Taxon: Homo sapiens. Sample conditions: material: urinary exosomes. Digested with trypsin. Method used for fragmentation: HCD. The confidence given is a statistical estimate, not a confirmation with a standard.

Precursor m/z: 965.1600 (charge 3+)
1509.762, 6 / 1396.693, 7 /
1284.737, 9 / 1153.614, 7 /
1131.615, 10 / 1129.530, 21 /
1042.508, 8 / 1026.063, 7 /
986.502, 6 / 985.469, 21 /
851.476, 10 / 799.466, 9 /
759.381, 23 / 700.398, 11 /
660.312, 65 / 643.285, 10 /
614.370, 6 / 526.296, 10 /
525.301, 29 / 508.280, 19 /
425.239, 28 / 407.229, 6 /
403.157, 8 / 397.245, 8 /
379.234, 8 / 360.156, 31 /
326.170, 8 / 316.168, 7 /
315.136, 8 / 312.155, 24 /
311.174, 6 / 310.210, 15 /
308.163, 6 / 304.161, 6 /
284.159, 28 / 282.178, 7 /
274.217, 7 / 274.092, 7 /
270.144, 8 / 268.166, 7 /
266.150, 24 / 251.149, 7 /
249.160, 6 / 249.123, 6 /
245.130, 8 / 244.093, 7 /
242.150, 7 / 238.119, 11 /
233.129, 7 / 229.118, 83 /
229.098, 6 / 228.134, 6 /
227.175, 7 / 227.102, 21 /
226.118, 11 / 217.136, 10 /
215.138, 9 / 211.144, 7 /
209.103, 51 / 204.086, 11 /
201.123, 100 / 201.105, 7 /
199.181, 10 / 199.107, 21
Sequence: EVPVSLQPVLDTLLQ[Deamidated]MSGPEVPMGAER, 40%; else EVPVSLQ[Deamidated]PVLDTLLQMSGPEVPMGAER, 40%; else EVPVSLQPVLDTLLQMSGPEVPMGAER isolated at M+1, 5%
Neutral mass: 2892.458 Da
Labelled peaks for the leading candidate: y2 304.161, y6 660.312, y7 759.381, y9 985.469, y11 1129.530, b2 229.118, b3 326.170, b4 425.239, y6-NH3 643.285, b3-H2O 308.163, b4-H2O 407.229, a2 201.123, a4 397.245, int PVS-H2O 266.150, int PVS 284.159, int PVL 310.210, int PVSLQ 525.301